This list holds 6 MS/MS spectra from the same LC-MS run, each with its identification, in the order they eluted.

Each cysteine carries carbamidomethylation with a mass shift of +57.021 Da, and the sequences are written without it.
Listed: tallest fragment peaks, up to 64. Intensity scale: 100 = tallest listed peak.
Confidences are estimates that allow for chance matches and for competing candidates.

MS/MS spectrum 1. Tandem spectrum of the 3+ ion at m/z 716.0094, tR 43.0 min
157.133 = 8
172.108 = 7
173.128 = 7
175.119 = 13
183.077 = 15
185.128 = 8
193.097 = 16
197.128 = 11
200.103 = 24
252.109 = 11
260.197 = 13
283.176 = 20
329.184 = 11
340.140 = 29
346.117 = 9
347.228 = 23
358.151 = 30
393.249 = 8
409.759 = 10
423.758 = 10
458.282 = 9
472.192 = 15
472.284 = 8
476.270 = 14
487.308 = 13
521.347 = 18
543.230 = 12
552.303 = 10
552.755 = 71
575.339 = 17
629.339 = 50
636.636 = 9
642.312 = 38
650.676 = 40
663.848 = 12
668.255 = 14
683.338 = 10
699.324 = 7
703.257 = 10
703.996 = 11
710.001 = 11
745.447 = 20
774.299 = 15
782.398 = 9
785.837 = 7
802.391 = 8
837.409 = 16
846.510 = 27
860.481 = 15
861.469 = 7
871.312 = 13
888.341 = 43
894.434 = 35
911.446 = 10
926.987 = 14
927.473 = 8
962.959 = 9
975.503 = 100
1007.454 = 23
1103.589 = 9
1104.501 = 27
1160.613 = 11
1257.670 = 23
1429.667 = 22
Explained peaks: 975.503 y9, 629.339 y12 2+, 888.341 b8, 642.312 y18 3+, 894.434 y17 2+, 358.151 b3, 340.140 b3-H2O, 347.228 y3, 1257.670 y12, 745.447 y7, 283.176 internal PGK, 575.339 y5, 193.097 a2, 837.409 y16 2+, 774.299 b7, 472.192 b4, 860.481 y8, 476.270 y4, 871.312 b8-NH3, 260.197 y2, 543.230 b5, 1160.613 y11, 710.001 precursor-NH3 3+, 252.109 internal HN, 703.257 b6, 552.303 y10 2+, 962.959 y18 2+, 1103.589 y10, 346.117 internal NAC, 785.837 b15 2+
Putative IDs:
* GYHNACANPGKDDGIVESLK picked at isotope +1	0.99
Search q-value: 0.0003

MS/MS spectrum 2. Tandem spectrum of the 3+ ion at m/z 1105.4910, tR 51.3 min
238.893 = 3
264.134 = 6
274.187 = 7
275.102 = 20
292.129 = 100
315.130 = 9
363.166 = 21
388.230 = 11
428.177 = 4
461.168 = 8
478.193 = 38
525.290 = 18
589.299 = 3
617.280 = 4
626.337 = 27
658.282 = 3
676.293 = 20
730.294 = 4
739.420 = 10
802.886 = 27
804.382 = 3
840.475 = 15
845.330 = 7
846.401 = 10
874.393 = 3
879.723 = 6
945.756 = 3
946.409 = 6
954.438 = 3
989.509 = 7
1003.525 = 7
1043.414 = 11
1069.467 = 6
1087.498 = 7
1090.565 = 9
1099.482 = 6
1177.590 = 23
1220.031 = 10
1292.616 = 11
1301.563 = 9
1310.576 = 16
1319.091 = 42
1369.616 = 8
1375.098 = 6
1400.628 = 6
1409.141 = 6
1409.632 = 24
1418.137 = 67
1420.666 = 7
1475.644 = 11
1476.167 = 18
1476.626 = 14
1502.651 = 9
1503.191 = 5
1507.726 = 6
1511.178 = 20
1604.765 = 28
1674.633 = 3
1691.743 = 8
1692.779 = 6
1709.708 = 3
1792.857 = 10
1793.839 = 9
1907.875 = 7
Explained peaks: 292.129 b2, 1418.137 y26 2+, 1319.091 y24 2+, 478.193 b4, 1604.765 y14, 626.337 y5, 802.886 y14 2+, 1409.632 y26-NH3 2+, 1177.590 y10, 363.166 b3, 1511.178 y28 2+, 676.293 b6, 275.102 b2-NH3, 525.290 y4, 1310.576 y24-NH3 2+, 840.475 y7, 1292.616 y11, 1475.644 y27 2+, 388.230 y3, 1220.031 y22 2+, 1792.857 y16, 739.420 y6, 846.401 y15 2+, 315.130 internal QAD, 1502.651 y28-NH3 2+, 1090.565 y9, 461.168 b4-NH3, 1369.616 y25 2+, 274.187 y2, 1420.666 y12, 1907.875 y17, 1003.525 y8, 1409.141 y26-H2O 2+, 1507.726 y13, 264.134 a2, 428.177 internal PSQD, 954.438 y17 2+, 874.393 b8, 658.282 b6-H2O, 589.299 y10 2+
Putative IDs:
* YQADPTPTSSQNDDTSPSQDSSYTLTHNVR picked at isotope +2	0.99
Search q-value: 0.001

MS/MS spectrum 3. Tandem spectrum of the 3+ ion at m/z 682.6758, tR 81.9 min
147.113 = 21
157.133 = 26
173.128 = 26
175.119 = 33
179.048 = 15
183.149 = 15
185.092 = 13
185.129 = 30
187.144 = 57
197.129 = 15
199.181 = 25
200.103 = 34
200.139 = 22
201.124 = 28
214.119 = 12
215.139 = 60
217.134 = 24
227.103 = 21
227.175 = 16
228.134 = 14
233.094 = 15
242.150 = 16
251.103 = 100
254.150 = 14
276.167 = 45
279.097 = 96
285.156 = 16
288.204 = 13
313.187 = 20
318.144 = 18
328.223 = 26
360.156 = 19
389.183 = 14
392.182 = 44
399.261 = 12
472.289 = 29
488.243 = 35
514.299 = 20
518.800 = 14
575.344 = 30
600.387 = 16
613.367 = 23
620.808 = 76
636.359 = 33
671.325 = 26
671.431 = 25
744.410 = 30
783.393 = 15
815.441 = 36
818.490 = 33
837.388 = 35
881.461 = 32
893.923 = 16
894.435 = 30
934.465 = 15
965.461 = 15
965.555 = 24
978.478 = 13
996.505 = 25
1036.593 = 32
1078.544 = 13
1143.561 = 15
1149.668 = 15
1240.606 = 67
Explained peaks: 251.103 a2, 279.097 b2, 620.808 y11 2+, 1240.606 y11, 392.182 b3, 175.119 y1, 636.359 y5, 881.461 y8, 671.325 y12 2+, 313.187 internal LAQ, 360.156 internal PFD, 1143.561 y10, 783.393 y14-NH3 2+, 978.478 y9-H2O, 288.204 y2
Putative IDs:
* DYLAQLTPFDGSTPNHLR picked at isotope +1	0.99
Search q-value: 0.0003

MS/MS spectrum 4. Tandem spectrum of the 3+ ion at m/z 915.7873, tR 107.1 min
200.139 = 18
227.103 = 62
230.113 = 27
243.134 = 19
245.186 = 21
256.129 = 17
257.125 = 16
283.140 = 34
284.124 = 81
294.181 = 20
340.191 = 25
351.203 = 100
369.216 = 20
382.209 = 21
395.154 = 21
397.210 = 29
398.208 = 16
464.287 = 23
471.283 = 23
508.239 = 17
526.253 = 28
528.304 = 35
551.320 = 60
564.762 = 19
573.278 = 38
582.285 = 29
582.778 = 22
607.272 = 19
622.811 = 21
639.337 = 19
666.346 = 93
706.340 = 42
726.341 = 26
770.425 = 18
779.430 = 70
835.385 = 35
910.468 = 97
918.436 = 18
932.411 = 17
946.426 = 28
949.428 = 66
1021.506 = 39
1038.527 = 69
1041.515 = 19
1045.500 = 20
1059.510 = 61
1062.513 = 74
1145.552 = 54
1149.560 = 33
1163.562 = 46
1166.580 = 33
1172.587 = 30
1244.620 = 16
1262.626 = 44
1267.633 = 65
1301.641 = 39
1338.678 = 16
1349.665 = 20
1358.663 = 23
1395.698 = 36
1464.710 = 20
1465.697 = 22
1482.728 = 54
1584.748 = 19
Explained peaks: 351.203 y3, 910.468 y8, 666.346 y6, 1062.513 b9, 779.430 y7, 1038.527 y9, 949.428 b8, 1267.633 y11, 551.320 y5, 1482.728 y14, 1145.552 b10-H2O, 1163.562 b10, 1262.626 b11, 706.340 b6, 1021.506 y9-NH3, 573.278 b10-H2O 2+, 1395.698 y13, 835.385 b7, 1166.580 y10, 1149.560 y10-NH3, 582.285 b10 2+, 230.113 internal TQ, 464.287 y4, 1465.697 y14-NH3, 622.811 b11-H2O 2+, 1464.710 y14-H2O, 1349.665 b12, 294.181 y2, 607.272 b5, 1338.678 y12, 257.125 internal QQ, 1244.620 b11-H2O
Putative IDs:
* KSEFDVENITVSGATQQMIDSIGFK picked at isotope +1	0.99
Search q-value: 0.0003

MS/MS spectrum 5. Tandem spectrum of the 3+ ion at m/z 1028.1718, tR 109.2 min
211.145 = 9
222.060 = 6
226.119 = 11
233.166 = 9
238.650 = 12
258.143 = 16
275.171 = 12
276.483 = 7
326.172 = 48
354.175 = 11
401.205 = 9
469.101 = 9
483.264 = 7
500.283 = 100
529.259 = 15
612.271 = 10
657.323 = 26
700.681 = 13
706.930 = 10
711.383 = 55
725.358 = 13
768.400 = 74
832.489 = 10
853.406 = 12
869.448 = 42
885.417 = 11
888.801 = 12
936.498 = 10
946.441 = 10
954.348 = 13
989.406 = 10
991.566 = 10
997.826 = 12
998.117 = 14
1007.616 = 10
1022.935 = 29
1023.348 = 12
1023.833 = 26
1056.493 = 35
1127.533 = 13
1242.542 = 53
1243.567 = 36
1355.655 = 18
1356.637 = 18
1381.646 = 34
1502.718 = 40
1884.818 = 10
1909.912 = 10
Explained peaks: 500.283 y4, 768.400 y7, 711.383 y6, 1242.542 y11, 326.172 internal PLD, 869.448 y8, 1502.718 y13, 1056.493 b11, 1381.646 b14, 657.323 b7, 1355.655 y12, 258.143 y2-NH3, 529.259 b6, 1127.533 y10, 275.171 y2, 885.417 b9, 354.175 internal PQQ, 226.119 internal PQ, 211.145 internal PL, 401.205 b4, 483.264 y4-NH3
Putative IDs:
* ADLTGAQLDGNPLDVVFLDEETGPNPQQK picked at isotope +1	0.99
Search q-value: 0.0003

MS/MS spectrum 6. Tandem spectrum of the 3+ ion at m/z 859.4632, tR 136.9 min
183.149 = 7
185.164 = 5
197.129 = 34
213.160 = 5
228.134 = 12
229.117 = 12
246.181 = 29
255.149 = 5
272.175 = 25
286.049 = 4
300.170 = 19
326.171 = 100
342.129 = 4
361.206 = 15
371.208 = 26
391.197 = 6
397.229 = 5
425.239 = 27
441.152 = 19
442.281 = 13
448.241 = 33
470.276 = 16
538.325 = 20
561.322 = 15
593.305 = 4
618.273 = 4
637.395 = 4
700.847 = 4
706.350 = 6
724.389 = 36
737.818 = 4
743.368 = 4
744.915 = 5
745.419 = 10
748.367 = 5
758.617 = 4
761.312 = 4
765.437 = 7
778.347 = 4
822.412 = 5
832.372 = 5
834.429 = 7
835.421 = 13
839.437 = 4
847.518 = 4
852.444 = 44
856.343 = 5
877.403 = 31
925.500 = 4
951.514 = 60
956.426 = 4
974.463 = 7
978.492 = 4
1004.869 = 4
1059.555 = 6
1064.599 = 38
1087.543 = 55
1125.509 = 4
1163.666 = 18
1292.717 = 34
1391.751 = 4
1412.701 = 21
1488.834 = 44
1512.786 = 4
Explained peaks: 326.171 internal PVE, 951.514 y8, 1087.543 b9, 852.444 y7, 1488.834 y13, 1064.599 y9, 724.389 y6, 197.129 internal PV, 1292.717 y11, 448.241 y4, 877.403 b7, 246.181 y2, 425.239 internal PVEV, 371.208 b3, 272.175 a2, 1412.701 b12, 538.325 internal PVEVL, 300.170 b2, 1163.666 y10, 470.276 b4, 361.206 y3, 561.322 y5, 835.421 y7-NH3, 442.281 a4, 228.134 internal VQ, 229.117 internal VE, 745.419 y13 2+ isotope, 974.463 b8, 834.429 y7-H2O, 1059.555 a9, 391.197 internal VQY, 744.915 y13 2+, 748.367 b6, 213.160 internal VL, 185.164 internal VL-CO, 342.129 internal DEP, 637.395 internal PVEVLV
Putative IDs:
* WLAVYDEPIPVEVLVQYISDVK picked at isotope +1	0.99
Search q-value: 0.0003

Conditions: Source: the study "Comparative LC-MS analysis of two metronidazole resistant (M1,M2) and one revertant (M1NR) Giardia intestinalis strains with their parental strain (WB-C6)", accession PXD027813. Biological source: Giardia lamblia ATCC 50803. Trophozoites grown to 80% confluence in TYI-S-33, PBS-washed pellets lysed in octyl glucopyranoside/6 M urea, reduced, alkylated, on-filter trypsin digest; label-free 150 min C18 reversed-phase gradient on Q Exactive Plus Orbitrap. Enzyme used for proteolysis: trypsin. Spectra from Q Exactive Plus, fragmentation method HCD.